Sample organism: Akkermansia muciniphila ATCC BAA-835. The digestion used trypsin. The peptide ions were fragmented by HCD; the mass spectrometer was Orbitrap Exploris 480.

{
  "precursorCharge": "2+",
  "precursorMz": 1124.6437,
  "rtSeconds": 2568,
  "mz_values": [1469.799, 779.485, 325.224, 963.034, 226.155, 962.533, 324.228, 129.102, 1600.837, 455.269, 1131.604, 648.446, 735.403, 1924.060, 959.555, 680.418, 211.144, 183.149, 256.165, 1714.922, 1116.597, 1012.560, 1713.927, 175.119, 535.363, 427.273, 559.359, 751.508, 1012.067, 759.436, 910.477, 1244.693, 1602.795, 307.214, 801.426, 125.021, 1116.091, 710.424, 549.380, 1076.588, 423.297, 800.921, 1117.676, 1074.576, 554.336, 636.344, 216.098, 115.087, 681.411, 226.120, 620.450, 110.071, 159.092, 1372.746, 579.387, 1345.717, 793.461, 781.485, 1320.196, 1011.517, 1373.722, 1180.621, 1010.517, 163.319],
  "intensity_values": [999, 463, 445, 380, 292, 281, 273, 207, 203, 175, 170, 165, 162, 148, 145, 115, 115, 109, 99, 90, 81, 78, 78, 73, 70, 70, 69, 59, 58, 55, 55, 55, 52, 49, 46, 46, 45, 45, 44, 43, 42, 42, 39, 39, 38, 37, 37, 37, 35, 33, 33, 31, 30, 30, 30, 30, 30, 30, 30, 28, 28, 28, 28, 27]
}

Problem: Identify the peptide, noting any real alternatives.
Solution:
1) PKVPILMPQLGDSIAEATVLR (high)

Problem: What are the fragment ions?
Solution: 175.119 y(1), 183.149 internal PI-CO, 211.144 internal PI, 226.120 internal PQ, 226.155 b(2), 307.214 b(3)-H2O, 324.228 internal PIL, 325.224 b(3), 423.297 internal VPIL, 455.269 internal PILM, 535.363 b(5), 559.359 y(5), 620.450 a(6), 648.446 b(6), 735.403 y(14)^2, 759.436 y(7), 779.485 b(7), 800.921 y(15)^2, 801.426 y(15)^2 13C, 959.555 y(9), 962.533 y(18)^2, 963.034 y(18)^2 13C, 1012.067 y(19)^2, 1012.560 y(19)^2 13C, 1074.576 y(10), 1117.676 b(10), 1131.604 y(11), 1244.693 y(12), 1372.746 y(13), 1469.799 y(14), 1600.837 y(15), 1713.927 y(16), 1714.922 y(16) 13C, 1924.060 y(18)

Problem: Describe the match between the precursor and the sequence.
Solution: A theoretical m/z of 1124.6403 puts the error at +3.0 ppm.

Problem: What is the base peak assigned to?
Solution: The peak at m/z 1469.799 belongs to y(14), i.e. the last 14 residues (PQLGDSIAEATVLR), charge 1+.